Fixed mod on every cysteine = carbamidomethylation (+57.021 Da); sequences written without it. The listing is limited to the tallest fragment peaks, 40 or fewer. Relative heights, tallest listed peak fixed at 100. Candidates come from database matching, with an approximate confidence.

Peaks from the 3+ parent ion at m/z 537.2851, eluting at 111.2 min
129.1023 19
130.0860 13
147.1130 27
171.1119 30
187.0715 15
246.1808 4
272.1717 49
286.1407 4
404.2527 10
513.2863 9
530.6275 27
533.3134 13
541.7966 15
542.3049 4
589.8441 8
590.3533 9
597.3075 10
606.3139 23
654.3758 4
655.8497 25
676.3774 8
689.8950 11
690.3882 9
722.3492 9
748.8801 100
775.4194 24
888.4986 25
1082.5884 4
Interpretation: IGEVEGHIEEIGTVK
Conf.: 99%
Modifications: none; Calculated mass: 1608.8359 Da; Share of listed intensity explained: 72%; Cleavages seen: 11 of 14; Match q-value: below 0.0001; Protein match: Small-conductance mechanosensitive channel (cmpX, Q88L48); Position in protein: 234-248; Observed mass: 1608.833 Da; Order not fixed by the main ion series: E9-I11, G12-T13
Identified fragments: 147.1130 y1, 246.1808 y2, 404.2527 y4, 775.4194 y7, 888.4986 y8, 513.2863 y9++, 1082.5884 y10, 541.7966 y10++, 606.3139 y11++, 655.8497 y12++, 748.8801 y14++, 171.1119 b2, 722.3492 b7, 129.1023 y1-H2O, 130.0860 y1-NH3, 597.3075 y11-H2O++, 187.0715 int(GE), 286.1407 int(GEV)

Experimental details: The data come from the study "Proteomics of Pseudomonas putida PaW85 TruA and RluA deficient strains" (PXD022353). In terms of species, the sample is from Pseudomonas putida KT2440. Sample conditions: strain: PaW85 (KT2440 isogenic); material: whole cells; genotype: wild type; medium: M9 glucose + casamino acids; time: mid-log phase. Digest: trypsin. Spectrometer: LTQ Orbitrap XL.